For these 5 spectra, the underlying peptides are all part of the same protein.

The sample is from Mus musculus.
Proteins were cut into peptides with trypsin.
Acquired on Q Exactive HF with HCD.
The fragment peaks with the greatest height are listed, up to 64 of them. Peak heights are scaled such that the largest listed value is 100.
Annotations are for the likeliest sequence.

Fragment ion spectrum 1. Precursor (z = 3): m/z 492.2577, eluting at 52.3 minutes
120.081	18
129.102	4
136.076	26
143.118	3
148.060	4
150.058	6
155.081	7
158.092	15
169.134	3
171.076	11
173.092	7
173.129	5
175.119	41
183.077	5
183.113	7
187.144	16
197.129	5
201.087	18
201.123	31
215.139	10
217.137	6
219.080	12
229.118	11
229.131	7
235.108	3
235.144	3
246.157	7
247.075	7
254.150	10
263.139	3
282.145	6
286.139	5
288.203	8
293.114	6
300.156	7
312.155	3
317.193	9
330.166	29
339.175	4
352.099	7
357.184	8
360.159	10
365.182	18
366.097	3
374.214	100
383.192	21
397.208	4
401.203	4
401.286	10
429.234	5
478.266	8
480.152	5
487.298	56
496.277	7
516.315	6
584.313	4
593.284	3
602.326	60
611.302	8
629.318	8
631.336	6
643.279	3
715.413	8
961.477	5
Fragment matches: y1-NH3 at 158.092; a2 at 173.092; internal VT-CO at 173.129; y1 at 175.119; b2-H2O at 183.077; internal VT-H2O at 183.113; internal TL-CO at 187.144; internal TL-H2O at 197.129; b2 at 201.087; internal VT at 201.123; internal TL at 215.139; internal DM-CO at 219.080; internal LD at 229.118; y2-NH3 at 229.131; y2 at 246.157; internal DM at 247.075; b3-H2O at 282.145; internal DLG at 286.139; b3 at 300.156; internal TLD-H2O at 312.155; y3 at 317.193; internal TLD at 330.166; internal LDM at 360.159; y4 at 374.214; b4-H2O at 383.192; b4 at 401.203; internal VTLD at 429.234; y5 at 487.298; b5-H2O at 496.277; y6-H2O at 584.313; y6 at 602.326; b6-H2O at 611.302; b6 at 629.318; y7 at 715.413; y9 at 961.477
Suggested sequence: EAVTLDMLDLGAAR
Match confidence: 0.99

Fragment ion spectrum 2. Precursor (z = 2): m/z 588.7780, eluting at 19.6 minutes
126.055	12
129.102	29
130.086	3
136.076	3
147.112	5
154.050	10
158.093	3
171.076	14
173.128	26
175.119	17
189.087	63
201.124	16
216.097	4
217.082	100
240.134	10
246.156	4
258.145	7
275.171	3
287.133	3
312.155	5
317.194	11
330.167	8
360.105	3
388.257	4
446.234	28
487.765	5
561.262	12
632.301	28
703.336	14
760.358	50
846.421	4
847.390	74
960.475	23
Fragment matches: y1-NH3 at 158.093; internal LS-CO at 173.128; y1 at 175.119; a2 at 189.087; internal LS at 201.124; internal SGA at 216.097; b2 at 217.082; internal LSG-H2O at 240.134; y2 at 246.156; internal LSG at 258.145; internal SGAA at 287.133; b3-H2O at 312.155; y3 at 317.194; b3 at 330.167; y4 at 446.234; y5 at 561.262; y6 at 632.301; y7 at 703.336; y8 at 760.358; y9 at 847.390; y10 at 960.475
Suggested sequence: SELSGAADEAAR
Match confidence: 0.99

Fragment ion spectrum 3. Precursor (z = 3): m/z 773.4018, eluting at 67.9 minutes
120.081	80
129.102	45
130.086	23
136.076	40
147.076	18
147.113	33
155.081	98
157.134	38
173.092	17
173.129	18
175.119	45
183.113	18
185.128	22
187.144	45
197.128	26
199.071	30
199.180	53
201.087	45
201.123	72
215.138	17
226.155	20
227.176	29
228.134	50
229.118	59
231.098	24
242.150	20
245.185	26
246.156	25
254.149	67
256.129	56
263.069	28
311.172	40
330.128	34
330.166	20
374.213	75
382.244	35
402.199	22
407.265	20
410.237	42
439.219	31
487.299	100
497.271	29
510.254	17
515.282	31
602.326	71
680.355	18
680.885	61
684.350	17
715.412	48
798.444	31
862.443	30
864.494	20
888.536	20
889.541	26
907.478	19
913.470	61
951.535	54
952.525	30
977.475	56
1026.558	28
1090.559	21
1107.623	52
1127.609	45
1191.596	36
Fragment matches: a2 at 147.076; y1 at 175.119; internal LGA at 242.150; y2 at 246.156; b3-H2O at 256.129; internal AEE at 330.128; internal TLD at 330.166; y4 at 374.213; b4 at 402.199; y5 at 487.299; b5-H2O at 497.271; b5 at 515.282; y6 at 602.326; y7 at 715.412; y8-CH4SO at 798.444; y8 at 862.443; y9-CH4SO at 913.470; y9 at 977.475; y10-CH4SO at 1026.558; y10 at 1090.559; b11 at 1127.609; y11 at 1191.596
Suggested sequence: SSVQLLAEEAVTLDM(ox)LDLGAAR
Match confidence: 0.99

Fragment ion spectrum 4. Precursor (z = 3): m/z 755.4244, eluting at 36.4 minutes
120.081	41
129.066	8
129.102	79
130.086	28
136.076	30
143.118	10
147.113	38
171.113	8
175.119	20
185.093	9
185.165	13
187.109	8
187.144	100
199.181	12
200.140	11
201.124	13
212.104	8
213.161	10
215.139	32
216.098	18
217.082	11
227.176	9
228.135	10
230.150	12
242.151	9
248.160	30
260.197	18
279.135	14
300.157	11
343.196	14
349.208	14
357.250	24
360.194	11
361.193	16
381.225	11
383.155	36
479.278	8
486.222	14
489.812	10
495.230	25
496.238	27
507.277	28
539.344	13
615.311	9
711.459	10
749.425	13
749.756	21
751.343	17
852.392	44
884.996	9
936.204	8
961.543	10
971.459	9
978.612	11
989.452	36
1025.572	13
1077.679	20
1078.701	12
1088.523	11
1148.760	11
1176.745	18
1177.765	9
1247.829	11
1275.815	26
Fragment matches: y1-H2O at 129.102; y1-NH3 at 130.086; internal GL-CO at 143.118; y1 at 147.113; internal GL at 171.113; internal VL-CO at 185.165; a2 at 187.144; internal QV-CO at 200.140; internal VL at 213.161; b2 at 215.139; internal QV at 228.135; y2-H2O at 230.150; internal LQ at 242.151; y2 at 248.160; b3 at 343.196; y3 at 349.208; y9-H2O^2+ at 486.222; b9^2+ at 489.812; y9^2+ at 495.230; y5 at 507.277; b10^2+ at 539.344; prec-H2O^3+ at 749.425; prec-NH3^3+ at 749.756; y7 at 751.343; y8 at 852.392; y18^2+ at 961.543; b9 at 978.612; y9 at 989.452; y19^2+ at 1025.572; b10 at 1077.679; y10 at 1088.523; b11 at 1176.745; b12 at 1275.815
Suggested sequence: TLQVLRPGLVVVHTEDGTTTK
Match confidence: 0.99

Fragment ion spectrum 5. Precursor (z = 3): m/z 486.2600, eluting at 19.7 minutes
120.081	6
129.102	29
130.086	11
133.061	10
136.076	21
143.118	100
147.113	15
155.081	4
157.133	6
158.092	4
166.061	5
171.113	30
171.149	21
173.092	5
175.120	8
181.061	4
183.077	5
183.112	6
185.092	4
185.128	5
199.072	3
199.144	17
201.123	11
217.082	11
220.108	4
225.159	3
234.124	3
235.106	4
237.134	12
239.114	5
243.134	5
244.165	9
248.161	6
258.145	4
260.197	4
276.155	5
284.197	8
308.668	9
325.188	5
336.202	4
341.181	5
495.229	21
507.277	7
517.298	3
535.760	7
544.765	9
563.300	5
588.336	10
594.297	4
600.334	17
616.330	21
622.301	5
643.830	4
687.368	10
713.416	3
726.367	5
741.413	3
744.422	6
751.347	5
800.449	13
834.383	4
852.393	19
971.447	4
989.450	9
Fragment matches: y1-H2O at 129.102; y1-NH3 at 130.086; a2 at 143.118; y1 at 147.113; b2 at 171.113; internal VV-CO at 171.149; internal VV at 199.144; internal VH at 237.134; internal HT at 239.114; y2 at 248.161; internal VVH at 336.202; y9^2+ at 495.229; y5 at 507.277; y10-H2O^2+ at 535.760; y10^2+ at 544.765; y11^2+ at 594.297; y6 at 622.301; y12^2+ at 643.830; y7 at 751.347; y8-H2O at 834.383; y8 at 852.393; y9-H2O at 971.447; y9 at 989.450
Suggested sequence: GLVVVHTEDGTTTK
Match confidence: 0.99

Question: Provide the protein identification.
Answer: ATP synthase F(1) complex subunit delta, mitochondrial (Atp5f1d, Q9D3D9).

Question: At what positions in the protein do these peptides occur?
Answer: TLQVLRPGLVVVHTEDGTTTK (76-96), GLVVVHTEDGTTTK (83-96), SSVQLLAEEAVTLDMLDLGAAR (110-131), EAVTLDMLDLGAAR (118-131), SELSGAADEAAR (139-150).

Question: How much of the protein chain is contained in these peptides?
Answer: 55 of 168 residues (33%).